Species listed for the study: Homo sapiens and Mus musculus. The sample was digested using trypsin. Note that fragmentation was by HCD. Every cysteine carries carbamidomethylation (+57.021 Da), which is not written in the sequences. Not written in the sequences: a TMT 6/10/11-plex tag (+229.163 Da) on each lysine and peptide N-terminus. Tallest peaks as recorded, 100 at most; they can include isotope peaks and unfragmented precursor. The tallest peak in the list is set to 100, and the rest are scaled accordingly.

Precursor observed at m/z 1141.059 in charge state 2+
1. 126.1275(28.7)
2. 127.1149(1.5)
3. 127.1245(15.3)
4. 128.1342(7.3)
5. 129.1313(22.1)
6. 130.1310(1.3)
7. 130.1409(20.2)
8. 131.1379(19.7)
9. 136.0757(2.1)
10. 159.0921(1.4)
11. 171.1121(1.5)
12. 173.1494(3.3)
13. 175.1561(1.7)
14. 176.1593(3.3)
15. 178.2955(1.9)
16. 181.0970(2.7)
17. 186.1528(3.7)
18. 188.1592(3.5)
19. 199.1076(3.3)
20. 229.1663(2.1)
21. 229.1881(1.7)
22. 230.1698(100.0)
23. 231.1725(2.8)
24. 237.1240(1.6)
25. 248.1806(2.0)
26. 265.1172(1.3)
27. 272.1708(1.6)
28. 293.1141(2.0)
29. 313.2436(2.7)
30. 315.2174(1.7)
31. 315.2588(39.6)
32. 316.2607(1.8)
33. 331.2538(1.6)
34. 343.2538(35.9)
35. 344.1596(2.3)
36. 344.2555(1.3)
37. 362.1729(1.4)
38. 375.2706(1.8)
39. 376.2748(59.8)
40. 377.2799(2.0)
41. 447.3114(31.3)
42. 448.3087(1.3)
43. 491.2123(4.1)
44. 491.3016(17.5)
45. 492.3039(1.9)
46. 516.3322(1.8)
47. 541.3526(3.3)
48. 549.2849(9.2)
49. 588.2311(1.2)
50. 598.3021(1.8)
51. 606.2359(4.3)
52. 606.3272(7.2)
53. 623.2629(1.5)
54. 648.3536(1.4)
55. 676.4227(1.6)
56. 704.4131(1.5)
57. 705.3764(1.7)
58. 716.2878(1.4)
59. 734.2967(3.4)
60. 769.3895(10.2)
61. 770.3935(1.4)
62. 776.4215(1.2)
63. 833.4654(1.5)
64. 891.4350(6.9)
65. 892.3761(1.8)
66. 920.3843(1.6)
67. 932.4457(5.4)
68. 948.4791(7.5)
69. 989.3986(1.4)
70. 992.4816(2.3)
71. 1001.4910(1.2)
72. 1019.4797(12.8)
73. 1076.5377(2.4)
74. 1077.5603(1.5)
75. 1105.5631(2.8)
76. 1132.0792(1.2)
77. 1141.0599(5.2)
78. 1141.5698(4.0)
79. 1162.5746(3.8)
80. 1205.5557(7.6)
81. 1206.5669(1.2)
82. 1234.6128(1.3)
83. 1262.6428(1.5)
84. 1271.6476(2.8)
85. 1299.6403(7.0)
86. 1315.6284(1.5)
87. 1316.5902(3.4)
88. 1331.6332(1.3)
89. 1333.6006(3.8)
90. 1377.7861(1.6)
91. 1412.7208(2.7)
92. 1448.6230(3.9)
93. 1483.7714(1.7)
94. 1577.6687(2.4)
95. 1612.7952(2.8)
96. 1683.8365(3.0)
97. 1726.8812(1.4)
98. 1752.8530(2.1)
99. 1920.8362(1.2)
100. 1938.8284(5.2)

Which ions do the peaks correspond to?
376.2748 -> y1 +K, 491.3016 -> y2 +D, 606.3272 -> y3 +D, 769.3895 -> y4 +Y, 932.4457 -> y5 +Y, 1019.4797 -> y6 +S, 1205.5557 -> y7 +W, 1333.6006 -> y8 +Q, 1448.6230 -> y9 +D, 1577.6687 -> y10 +E, 1938.8284 -> y13 +PTY, 343.2538 -> b1 +I, 541.3526 -> b3 +PT, 704.4131 -> b4 +Y, 833.4654 -> b5 +E, 948.4791 -> b6 +D, 1076.5377 -> b7 +Q, 1262.6428 -> b8 +W, 1001.4910 -> y6-H2O, 1315.6284 -> y8-H2O, 1316.5902 -> y8-NH3, 1920.8362 -> y13-H2O, 1331.6332 -> b9-H2O, 315.2588 -> a1, 676.4227 -> a4, 171.1121 -> PT-CO internal, 181.0970 -> PT-H2O internal, 199.1076 -> PT internal, 237.1240 -> TY-CO internal, 265.1172 -> TY internal, 491.2123 -> PTYE internal, 606.2359 -> PTYED internal, 734.2967 -> PTYEDQ internal, 136.0757 -> immonium Y, 159.0921 -> immonium W, 230.1698 -> intact tag, 126.1275 -> tag reporter, 127.1245 -> tag reporter, 128.1342 -> tag reporter, 129.1313 -> tag reporter, 130.1310 -> tag reporter, 130.1409 -> tag reporter, 131.1379 -> tag reporter, 231.1725 -> intact tag M+1, 316.2607 -> a1 M+1, 344.2555 -> b1 M+1, 377.2799 -> y1 M+1, 492.3039 -> y2 M+1, 770.3935 -> y4 M+1, 1206.5669 -> y7 M+1

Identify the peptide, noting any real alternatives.
IPTYEDQWSYYDDK (confident, 99%)

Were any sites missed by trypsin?
No, none.

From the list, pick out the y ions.
y1, y2, y3, y4, y5, y6, y7, y8, y9, y10 and y13.

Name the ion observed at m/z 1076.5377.
Identity of m/z 1076.5377: b7 - the first 7 residues (IPTYEDQ), charge 1+.